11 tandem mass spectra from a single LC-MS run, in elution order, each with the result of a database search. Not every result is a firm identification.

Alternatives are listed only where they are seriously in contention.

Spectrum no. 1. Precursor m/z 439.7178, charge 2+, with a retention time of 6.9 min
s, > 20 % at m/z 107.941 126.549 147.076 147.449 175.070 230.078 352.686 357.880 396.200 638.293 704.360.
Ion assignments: -
Peptide candidates: none found

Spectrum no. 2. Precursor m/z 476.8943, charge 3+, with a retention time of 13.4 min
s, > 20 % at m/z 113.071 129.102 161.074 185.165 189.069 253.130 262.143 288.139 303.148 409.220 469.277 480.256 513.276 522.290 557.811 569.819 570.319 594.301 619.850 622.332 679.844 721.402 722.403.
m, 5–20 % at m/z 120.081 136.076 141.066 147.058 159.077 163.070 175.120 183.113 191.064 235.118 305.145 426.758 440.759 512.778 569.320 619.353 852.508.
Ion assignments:
m/z 409.22: y3
m/z 480.26: y4
m/z 594.30: y5
m/z 136.08: imm. Y
m/z 175.12: y1
m/z 120.08: imm. F
Peptide candidates:
#1 NYRDTNANAFSR, probability 0.80

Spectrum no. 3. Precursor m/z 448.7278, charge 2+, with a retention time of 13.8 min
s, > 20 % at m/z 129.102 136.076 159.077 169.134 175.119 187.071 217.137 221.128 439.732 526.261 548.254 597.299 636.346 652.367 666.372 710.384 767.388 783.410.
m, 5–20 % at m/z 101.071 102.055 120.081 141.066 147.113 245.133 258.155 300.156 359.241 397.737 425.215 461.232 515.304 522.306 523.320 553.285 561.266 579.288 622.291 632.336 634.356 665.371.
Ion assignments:
m/z 597.30: y5
m/z 526.26: y4
m/z 710.38: y6
m/z 175.12: y1
m/z 187.07: b2
m/z 159.08: a2
m/z 136.08: imm. Y
m/z 425.22: y3
m/z 300.16: b3
m/z 579.29: y5-H2O
m/z 102.06: imm. E
Peptide candidates:
#1 GEIATSYR, probability 0.90
Molecular formula: C38H61N11O14
Theoretical neutral mass: 895.4399 Da
Apparently also in the isolation window: LMETFKK (2+), giving y1 147.11, b2 245.13, y4 523.32, b5 622.29, y5 652.37, y6 783.41

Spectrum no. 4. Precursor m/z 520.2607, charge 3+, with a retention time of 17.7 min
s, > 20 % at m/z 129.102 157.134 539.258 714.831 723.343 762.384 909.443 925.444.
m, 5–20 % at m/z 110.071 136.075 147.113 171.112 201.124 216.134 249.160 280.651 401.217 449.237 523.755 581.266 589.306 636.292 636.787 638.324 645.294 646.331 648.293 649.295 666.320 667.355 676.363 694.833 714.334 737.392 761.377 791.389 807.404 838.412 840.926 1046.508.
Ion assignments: -
Peptide candidates: unidentified

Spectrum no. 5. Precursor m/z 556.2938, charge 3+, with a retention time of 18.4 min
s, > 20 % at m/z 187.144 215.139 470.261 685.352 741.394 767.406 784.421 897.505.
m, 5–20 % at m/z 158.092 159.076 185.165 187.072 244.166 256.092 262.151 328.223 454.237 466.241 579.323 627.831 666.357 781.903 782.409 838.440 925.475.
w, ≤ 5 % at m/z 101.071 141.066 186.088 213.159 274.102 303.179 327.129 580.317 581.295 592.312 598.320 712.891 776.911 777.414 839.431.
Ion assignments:
m/z 741.39: y14++
m/z 262.15: y2
m/z 466.24: b6-H2O
m/z 627.83: y11++
m/z 579.32: b7-H2O
m/z 158.09: a2
m/z 186.09: b2
m/z 712.89: y13++
m/z 592.31: y10++
m/z 777.41: y15++ isotope
m/z 776.91: y15++
Peptide candidates:
#1 NAGGLAIIGTERHDSR, probability 0.90
Molecular formula: C68H115N25O24
Theoretical neutral mass: 1665.8547 Da
Apparently also in the isolation window: TILVSQPEPK (2+), giving b2 215.14, y2 244.17, b3 328.22, y4 470.26, y5 598.32, y6 685.35, y7 784.42, y8 897.51

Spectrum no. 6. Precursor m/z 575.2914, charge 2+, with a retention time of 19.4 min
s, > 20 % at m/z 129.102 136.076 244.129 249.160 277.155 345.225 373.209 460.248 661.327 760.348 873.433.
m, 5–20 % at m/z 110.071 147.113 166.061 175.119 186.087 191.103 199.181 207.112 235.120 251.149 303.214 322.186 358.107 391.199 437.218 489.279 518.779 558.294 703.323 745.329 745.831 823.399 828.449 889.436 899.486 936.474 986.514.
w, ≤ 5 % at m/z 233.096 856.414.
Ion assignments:
m/z 136.08: imm. Y
m/z 873.43: y8
m/z 249.16: a2
m/z 760.35: y7
m/z 277.16: b2
m/z 129.10: y1-H2O
m/z 373.21: y3
m/z 986.51: y9
m/z 147.11: y1
m/z 703.32: y6
m/z 558.29: b5-H2O
m/z 437.22: y8++
m/z 856.41: b8-H2O
Peptide candidates:
#1 YLIGENSPEK, probability 0.90
Molecular formula: C51H80N12O18
Theoretical neutral mass: 1148.5714 Da
Apparently also in the isolation window: EMDLGDGSAVR (2+), giving y1 175.12, y3 345.23, y5 489.28, y7 661.33, y9 889.44

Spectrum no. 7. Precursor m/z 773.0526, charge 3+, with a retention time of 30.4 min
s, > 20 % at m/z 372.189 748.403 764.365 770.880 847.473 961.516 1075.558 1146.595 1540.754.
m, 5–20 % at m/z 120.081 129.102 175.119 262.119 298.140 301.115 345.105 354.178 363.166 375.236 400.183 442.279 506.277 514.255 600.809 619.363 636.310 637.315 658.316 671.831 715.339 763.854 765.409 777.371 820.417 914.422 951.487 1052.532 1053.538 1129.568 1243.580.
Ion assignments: -
Peptide candidates: unknown

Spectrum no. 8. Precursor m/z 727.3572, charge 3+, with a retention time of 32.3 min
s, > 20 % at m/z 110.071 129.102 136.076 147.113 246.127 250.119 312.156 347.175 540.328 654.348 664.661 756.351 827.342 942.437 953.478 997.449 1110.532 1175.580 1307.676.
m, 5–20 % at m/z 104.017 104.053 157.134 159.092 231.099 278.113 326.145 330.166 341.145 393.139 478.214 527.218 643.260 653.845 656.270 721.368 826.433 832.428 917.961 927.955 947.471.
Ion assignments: -
Peptide candidates: unassigned

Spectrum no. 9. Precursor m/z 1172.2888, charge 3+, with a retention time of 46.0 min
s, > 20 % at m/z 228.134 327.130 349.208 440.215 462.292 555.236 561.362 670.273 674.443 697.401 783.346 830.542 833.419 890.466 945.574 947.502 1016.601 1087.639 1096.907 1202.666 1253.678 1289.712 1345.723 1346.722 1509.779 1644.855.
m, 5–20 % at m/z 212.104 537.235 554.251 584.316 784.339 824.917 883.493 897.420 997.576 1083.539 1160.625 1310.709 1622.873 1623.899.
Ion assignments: -
Peptide candidates: no confident match

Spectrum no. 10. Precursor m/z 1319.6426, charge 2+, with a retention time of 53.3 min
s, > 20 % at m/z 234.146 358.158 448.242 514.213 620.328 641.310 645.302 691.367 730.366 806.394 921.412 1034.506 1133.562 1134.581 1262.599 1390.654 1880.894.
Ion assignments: -
Peptide candidates: unknown

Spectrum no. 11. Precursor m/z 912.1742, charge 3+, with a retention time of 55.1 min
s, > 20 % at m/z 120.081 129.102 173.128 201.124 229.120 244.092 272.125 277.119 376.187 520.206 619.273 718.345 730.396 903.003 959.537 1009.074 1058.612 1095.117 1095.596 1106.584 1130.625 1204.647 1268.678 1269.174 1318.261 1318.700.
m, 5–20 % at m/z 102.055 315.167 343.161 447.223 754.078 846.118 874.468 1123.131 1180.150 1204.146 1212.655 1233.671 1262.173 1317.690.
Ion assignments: -
Peptide candidates: none found

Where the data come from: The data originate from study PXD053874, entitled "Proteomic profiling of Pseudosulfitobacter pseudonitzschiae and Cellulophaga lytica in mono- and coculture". Species in the dataset: Cellulophaga lytica and Pseudosulfitobacter pseudonitzschiae. enzyme=trypsin. Data were collected with HCD fragmentation on Orbitrap Exploris 480.